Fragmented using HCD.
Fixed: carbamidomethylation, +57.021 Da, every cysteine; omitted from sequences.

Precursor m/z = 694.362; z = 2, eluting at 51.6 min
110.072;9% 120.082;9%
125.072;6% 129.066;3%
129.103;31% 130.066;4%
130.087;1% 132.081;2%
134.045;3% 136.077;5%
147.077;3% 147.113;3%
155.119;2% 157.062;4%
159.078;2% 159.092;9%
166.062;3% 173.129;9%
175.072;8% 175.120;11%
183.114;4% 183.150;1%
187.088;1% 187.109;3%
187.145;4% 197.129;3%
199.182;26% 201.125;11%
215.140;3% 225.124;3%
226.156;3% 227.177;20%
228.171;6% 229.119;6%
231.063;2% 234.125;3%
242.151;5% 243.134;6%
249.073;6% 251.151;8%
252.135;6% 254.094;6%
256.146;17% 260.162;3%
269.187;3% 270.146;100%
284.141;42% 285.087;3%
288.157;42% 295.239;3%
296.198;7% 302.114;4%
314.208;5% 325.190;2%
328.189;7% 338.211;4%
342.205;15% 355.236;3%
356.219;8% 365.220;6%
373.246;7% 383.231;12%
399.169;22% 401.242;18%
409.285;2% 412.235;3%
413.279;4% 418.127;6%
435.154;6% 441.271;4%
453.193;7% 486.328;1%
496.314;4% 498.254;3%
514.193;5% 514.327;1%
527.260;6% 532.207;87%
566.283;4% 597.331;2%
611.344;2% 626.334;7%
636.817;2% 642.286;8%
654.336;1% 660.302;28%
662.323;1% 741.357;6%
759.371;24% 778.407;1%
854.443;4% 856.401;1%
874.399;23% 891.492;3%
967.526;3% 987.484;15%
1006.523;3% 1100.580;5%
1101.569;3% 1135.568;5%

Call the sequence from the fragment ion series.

Precursor record: m/z 694.362 | charge 2+ | neutral mass 1386.709 Da.

y series (read from the C-terminus; start 19.018, water plus a proton):
y1 134.045: +115.027 = D
y2 249.073: +115.028 = D
y3 435.154: +186.081 = W
y4 532.207: +97.053 = P
y5 660.302: +128.095 = K
y6 759.371: +99.069 = V
y7 874.399: +115.028 = D
y8 987.484: +113.085 = L/I
Gap between the last y ion and the whole peptide (MH+): 400.23 = a gap, left open

From a start of one proton (1.007), the b ions read from the N-terminal end:
b2 175.072: +174.065 = a gap consistent with S + S
b3 288.157: +113.085 = L/I
b4 401.242: +113.085 = L/I
b5 514.327: +113.085 = L/I

Partial sequence: <gap 174.065>LLLDVKPWDD. I and L are not distinguished.

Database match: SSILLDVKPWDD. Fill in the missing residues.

174.065 Da is SS, whose residues add up to 174.064.
Calculated mass 1386.703 Da; observed 1386.709 Da.

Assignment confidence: confident
Interpreted peaks: 134.045 = y1, 147.077 = a2, 157.062 = b2-H2O, 159.092 = immonium W, 173.129 = internal SI-CO, 175.072 = b2, 183.114 = internal SI-H2O, 199.182 = internal IL-CO, 201.125 = internal SI, 226.156 = internal KP, 227.177 = internal IL, 228.171 = internal VK, 229.119 = internal LD, 231.063 = y2-H2O, 249.073 = y2, 256.146 = internal PW-CO, 260.162 = a3, 270.146 = b3-H2O, 284.141 = internal PW, 288.157 = b3, 296.198 = internal SIL-H2O, 302.114 = internal WD, 314.208 = internal SIL, 328.189 = internal LDV, 342.205 = internal LLD, 373.246 = a4, 383.231 = b4-H2O, 399.169 = internal PWD, 401.242 = b4, 412.235 = internal KPW, 435.154 = y3, 441.271 = internal LLDV, 486.328 = a5, 496.314 = b5-H2O, 514.193 = y4-H2O, 514.327 = b5, 527.260 = internal KPWD, 532.207 = y4, 611.344 = b6-H2O, 642.286 = y5-H2O, 660.302 = y5, 741.357 = y6-H2O, 759.371 = y6, 874.399 = y7, 987.484 = y8